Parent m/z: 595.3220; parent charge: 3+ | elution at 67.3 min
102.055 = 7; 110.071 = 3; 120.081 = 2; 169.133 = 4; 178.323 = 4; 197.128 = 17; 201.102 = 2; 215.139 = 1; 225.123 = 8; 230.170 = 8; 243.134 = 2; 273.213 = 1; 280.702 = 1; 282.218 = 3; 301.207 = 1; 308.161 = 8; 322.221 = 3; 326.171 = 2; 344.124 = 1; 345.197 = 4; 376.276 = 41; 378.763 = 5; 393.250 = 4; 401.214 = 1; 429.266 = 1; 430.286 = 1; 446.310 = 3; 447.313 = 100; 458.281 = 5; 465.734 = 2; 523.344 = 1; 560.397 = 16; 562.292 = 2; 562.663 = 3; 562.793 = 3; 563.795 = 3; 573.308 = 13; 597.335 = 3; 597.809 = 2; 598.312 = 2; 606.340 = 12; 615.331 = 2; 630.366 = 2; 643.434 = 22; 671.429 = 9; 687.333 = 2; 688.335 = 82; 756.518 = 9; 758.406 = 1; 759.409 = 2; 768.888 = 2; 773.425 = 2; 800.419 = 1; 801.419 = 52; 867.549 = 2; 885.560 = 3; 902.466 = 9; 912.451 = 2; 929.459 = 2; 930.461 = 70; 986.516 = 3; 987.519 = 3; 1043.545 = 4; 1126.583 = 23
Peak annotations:
376.276  y1
447.313  y2
560.397  y3
280.702  y3++
345.197  b1
458.281  b2
573.308  b3
688.335  b4
801.419  b5
930.461  b6
1043.545  b7
643.434  y4-H3PO4
322.221  y4-H3PO4++
756.518  y5-H3PO4
378.763  y5-H3PO4++
885.560  y6-H3PO4
597.809  y8-NH3++
912.451  b6-H2O
1126.583  b8-H3PO4
430.286  a2
773.425  a5
902.466  a6
562.663  p-H3PO4+++
215.139  LE-CO internal
225.123  LE-H2O internal
243.134  LE internal
102.055  immonium E
230.170  intact tag
598.312  y8-NH3++ M+1
First choice: (tmt)-DIDDLELT(ph)LAK(tmt)
Posterior probability: 99%
Modified residues: a TMT 6/10/11-plex tag on the N-terminus, phosphorylation on T8 and a TMT 6/10/11-plex tag on K11; Molecular formula: C70[13C]8H133N14[15N]2O28P; Precursor mass error: +1.1 ppm; Observed mass: 1782.944 Da; Order taken from the database: none

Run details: Organism(s): Mus musculus. Sample conditions: strain: C57BL/6J; material: quadriceps muscle; extract: TiO2 phosphopeptide enrichment (acetyl-lysine flow-through); sex: male; mixed groups: young, aged, aged + Corylin, pooled reference. The proteins underwent trypsin digestion. The spectra were recorded on Orbitrap Fusion Lumos.